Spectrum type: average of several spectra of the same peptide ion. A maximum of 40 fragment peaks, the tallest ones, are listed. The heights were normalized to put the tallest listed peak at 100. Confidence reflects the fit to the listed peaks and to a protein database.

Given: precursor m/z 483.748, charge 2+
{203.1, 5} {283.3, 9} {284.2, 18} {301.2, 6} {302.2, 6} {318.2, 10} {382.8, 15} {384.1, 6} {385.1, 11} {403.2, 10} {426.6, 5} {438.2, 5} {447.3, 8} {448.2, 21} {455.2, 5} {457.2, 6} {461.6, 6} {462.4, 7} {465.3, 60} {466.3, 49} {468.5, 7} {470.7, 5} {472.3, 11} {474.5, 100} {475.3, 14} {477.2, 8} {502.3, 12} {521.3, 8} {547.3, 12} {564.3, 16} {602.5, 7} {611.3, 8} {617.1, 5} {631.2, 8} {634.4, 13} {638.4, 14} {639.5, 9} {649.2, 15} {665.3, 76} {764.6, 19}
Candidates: {"DSVTVFGNK": "99%"}
Molecular formula: C42H67N11O15
Share of listed intensity explained: 63%
Bond coverage: 5 of 8
Residues the ladder does not order: D1-S2, G7-K9
Assignments:
- 318.2: y(3)
- 465.3: y(4)
- 564.3: y(5)
- 665.3: y(6)
- 382.8: y(7) 2+
- 203.1: b(2)
- 302.2: b(3)
- 403.2: b(4)
- 502.3: b(5)
- 649.2: b(6)
- 301.2: y(3)-NH3
- 447.3: y(4)-H2O
- 448.2: y(4)-NH3
- 547.3: y(5)-NH3
- 284.2: b(3)-H2O
- 385.1: b(4)-H2O
- 474.5: prec-H2O 2+

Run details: Sampled organism(s): Schizosaccharomyces pombe. Ions fragmented via CID. Expect fragment mass errors of up to 0.5 m/z.